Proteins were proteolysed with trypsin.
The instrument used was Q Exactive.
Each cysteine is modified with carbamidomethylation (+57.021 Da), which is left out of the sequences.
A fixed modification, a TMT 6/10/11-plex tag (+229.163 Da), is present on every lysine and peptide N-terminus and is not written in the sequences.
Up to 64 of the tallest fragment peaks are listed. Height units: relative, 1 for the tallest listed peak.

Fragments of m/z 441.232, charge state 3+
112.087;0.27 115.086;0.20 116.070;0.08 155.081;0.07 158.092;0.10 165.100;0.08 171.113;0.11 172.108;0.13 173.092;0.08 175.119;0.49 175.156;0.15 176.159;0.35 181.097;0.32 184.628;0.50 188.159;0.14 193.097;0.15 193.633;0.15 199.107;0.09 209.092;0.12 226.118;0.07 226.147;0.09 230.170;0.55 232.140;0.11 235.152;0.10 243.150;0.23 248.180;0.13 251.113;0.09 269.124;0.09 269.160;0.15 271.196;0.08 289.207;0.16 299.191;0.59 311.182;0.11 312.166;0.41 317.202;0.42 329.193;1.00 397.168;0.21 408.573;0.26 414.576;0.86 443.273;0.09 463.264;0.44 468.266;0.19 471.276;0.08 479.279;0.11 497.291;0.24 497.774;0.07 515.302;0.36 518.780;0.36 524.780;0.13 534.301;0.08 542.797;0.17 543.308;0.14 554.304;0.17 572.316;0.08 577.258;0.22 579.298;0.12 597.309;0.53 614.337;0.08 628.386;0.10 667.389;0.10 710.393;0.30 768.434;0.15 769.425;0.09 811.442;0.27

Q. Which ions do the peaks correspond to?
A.
175.119: y(1)
232.140: y(2)
329.193: y(3)
165.100: y(3)++
243.150: y(4)++
614.337: y(5)
463.264: y(8)++
397.168: b(1)
158.092: y(1)-NH3
311.182: y(3)-H2O
312.166: y(3)-NH3
468.266: y(4)-NH3
597.309: y(5)-NH3
710.393: y(6)-NH3
811.442: y(7)-NH3
497.291: b(3)-H3PO4
577.258: b(3)-H2O
408.573: prec-H3PO4+++
112.087: imm. R-NH3
230.170: tag ion

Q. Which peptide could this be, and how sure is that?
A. S(ph)PTLERPGR - 99%

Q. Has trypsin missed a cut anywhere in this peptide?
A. Missed cleavages: none.